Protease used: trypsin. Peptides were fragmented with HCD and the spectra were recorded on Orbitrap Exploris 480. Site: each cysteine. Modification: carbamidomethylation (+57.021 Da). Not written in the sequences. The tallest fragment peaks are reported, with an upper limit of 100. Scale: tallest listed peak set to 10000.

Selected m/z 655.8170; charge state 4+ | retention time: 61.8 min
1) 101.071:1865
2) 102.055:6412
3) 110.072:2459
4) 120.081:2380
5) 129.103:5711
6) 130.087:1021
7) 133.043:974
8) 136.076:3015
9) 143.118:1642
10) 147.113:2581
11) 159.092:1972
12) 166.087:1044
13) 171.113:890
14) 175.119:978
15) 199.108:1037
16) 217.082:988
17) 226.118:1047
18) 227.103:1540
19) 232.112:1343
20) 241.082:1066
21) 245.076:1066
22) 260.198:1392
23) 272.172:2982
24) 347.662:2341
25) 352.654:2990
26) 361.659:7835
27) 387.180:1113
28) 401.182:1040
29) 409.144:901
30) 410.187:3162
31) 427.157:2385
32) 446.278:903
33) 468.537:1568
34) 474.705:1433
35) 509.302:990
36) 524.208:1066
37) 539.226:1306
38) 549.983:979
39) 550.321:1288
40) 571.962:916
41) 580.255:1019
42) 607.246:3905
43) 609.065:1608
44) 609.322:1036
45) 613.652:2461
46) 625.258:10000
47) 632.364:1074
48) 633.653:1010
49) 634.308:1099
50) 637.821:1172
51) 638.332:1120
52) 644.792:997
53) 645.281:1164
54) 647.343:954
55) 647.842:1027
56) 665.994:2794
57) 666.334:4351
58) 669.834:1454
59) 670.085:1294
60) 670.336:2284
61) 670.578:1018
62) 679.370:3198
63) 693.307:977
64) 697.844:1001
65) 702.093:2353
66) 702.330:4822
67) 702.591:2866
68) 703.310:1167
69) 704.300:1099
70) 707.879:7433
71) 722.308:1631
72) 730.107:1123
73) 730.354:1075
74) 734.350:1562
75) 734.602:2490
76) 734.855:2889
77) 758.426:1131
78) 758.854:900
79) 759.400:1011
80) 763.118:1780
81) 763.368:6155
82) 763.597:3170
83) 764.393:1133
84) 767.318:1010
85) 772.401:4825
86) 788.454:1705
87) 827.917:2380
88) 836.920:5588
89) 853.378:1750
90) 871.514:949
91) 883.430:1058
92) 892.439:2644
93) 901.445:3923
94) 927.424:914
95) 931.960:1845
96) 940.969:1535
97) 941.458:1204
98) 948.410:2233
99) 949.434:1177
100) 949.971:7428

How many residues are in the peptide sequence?
23 residues in total.

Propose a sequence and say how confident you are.
TPHSDSPPEEEGPQDTKGVWWIK
Certainty: confident, 99%

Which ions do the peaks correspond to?
m/z 147.113: y1
m/z 260.198: y2
m/z 446.278: y3
m/z 632.364: y4
m/z 788.454: y6
m/z 509.302: y8^2
m/z 679.370: y11^2
m/z 707.879: y12^2
m/z 772.401: y13^2
m/z 836.920: y14^2
m/z 901.445: y15^2
m/z 949.971: y16^2
m/z 633.653: y16^3
m/z 665.994: y17^3
m/z 199.108: b2
m/z 625.258: b6
m/z 722.308: b7
m/z 361.659: b7^2
m/z 410.187: b8^2
m/z 948.410: b9
m/z 474.705: b9^2
m/z 539.226: b10^2
m/z 129.103: y1-18
m/z 130.087: y1-17
m/z 827.917: y14-18^2
m/z 892.439: y15-18^2
m/z 940.969: y16-18^2
m/z 941.458: y16-17^2
m/z 607.246: b6-18
m/z 704.300: b7-18
m/z 352.654: b7-18^2
m/z 401.182: b8-18^2
m/z 171.113: a2
m/z 217.082: DT internal
m/z 226.118: PQ internal
m/z 227.103: PE internal
m/z 427.157: HSDS internal
m/z 524.208: PHSDS internal
m/z 101.071: imm Q
m/z 102.055: imm E
m/z 110.072: imm H
m/z 159.092: imm W
m/z 666.334: y17^3 isotope

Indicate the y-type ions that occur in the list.
y1, y2, y3, y4, y6, y8, y11, y12, y13, y14, y15, y16 and y17.